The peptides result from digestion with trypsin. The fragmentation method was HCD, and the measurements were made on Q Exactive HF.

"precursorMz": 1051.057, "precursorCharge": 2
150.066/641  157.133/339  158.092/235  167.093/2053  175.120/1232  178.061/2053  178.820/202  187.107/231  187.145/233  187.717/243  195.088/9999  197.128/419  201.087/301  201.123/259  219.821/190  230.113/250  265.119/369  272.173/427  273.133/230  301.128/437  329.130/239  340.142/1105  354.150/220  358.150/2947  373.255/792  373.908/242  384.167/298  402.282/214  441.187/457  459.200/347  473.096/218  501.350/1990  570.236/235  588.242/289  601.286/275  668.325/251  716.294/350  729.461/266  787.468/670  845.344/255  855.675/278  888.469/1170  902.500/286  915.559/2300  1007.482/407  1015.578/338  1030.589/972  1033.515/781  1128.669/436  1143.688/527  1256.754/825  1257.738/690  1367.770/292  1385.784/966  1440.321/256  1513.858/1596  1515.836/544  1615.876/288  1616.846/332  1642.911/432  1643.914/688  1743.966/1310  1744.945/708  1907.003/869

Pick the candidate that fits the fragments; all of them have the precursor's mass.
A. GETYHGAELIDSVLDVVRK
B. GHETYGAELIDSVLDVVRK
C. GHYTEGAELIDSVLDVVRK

Option C, GHYTEGAELIDSVLDVVRK. Matched b and y ions by option: 12 for A, 14 for B and 18 for C.

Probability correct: 99%
Fragment annotation:
167.093	a2
187.107	int SV
195.088	b2
201.087	int AE
265.119	int YT
273.133	int HY-CO
301.128	int HY
340.142	b3-H2O
358.150	b3
402.282	y3
441.187	b4-H2O
459.200	b4
501.350	y4
570.236	b5-H2O
588.242	b5
716.294	b7
729.461	y6
845.344	b8
915.559	y8
1030.589	y9
1143.688	y10
1256.754	y11
1367.770	y12-H2O
1385.784	y12
1513.858	y14
1642.911	y15
1643.914	y15 iso1
1743.966	y16
1907.003	y17